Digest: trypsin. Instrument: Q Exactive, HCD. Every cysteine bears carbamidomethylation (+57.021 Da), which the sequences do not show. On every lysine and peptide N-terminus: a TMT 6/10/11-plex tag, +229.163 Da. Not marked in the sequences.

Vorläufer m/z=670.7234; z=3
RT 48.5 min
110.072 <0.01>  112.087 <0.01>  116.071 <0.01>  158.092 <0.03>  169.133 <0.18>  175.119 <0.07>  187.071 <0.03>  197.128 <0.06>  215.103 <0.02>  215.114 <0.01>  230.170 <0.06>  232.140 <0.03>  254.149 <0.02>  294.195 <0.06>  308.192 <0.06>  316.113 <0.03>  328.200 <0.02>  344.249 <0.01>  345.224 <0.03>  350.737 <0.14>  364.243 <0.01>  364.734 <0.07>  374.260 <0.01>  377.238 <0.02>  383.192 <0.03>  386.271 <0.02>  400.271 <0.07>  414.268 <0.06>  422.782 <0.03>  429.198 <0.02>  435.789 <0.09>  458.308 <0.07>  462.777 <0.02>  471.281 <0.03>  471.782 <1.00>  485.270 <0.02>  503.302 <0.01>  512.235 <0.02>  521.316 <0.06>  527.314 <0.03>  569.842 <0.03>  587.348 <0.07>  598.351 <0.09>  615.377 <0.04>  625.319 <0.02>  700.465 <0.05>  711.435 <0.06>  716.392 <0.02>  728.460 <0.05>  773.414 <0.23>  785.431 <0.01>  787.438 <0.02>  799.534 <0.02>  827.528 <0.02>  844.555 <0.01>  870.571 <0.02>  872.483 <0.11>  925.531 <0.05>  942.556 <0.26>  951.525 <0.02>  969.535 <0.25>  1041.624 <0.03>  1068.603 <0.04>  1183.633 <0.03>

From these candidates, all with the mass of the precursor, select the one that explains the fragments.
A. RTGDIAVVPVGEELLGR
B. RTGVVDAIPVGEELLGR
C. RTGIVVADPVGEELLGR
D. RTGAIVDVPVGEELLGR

Best fit: D
Matched b and y ion counts: 17 for A, 14 for B, 14 for C and 24 for D.

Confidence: 0.99
Labelled peaks: {"b7^2": 471.78, "b7": 942.56, "y9": 969.54, "y7": 773.41, "int VP-28": 169.13, "y8": 872.48, "b4-17": 598.35, "b5^2": 364.73, "y4": 458.31, "y5": 587.35, "y1": 175.12, "b6^2": 414.27, "tag ion": 230.17, "b5-17": 711.44, "b4^2": 308.19, "b8^2": 521.32, "int VP": 197.13, "b5": 728.46, "b7-17": 925.53, "a5": 700.47, "b4": 615.38, "y10": 1068.60, "b9^2": 569.84, "b3-17": 527.31, "int GE": 187.07, "y3": 345.22, "int GEE": 316.11, "y1-17": 158.09, "b8": 1041.62, "y11": 1183.63, "int PVGE": 383.19, "y2": 232.14, "int GEEL": 429.20, "y6": 716.39, "a6": 799.53, "b7-18^2": 462.78, "int PVGEE": 512.24, "int PVGEEL": 625.32, "int PVG": 254.15, "y9-18": 951.53, "b1": 386.27, "int VD": 215.10, "y9^2": 485.27, "b6": 827.53, "y3-17": 328.20, "y2-17": 215.11, "immonium R-17": 112.09}